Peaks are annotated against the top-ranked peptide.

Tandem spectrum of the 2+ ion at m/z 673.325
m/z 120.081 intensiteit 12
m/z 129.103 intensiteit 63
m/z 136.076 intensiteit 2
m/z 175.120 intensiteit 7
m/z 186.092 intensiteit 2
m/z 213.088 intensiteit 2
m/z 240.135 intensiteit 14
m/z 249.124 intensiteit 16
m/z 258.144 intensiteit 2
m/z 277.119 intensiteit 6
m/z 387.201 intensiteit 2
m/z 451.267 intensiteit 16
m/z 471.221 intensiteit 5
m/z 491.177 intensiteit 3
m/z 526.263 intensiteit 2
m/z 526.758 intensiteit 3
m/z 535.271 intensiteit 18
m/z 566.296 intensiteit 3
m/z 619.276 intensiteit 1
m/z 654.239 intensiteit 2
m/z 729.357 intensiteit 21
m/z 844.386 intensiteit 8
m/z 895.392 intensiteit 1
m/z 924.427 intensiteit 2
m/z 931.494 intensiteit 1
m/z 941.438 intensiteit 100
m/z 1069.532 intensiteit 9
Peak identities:
120.081,imm(F)
136.076,imm(Y)
175.120,y1
213.088,internal-PD
240.135,internal-EK-H2O
249.124,a2
258.144,internal-EK
277.119,b2
387.201,b3-H2O
451.267,y3
471.221,y7^2
491.177,internal-PDYD
526.263,y8-H2O^2
526.758,y8-NH3^2
535.271,y8^2
566.296,y4
654.239,internal-PDYDY
729.357,y5
844.386,y6
895.392,b7
941.438,y7
1069.532,y8
Candidate peptides:
  FEKPDYDYLR - 0.99
Calculated monoisotopic mass: 1344.6350 Da
Bonds covered: 7 of 9
Order not shown by the fragments: F1-E2, Y8-L9

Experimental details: Sample: Homo sapiens. Ions fragmented via HCD.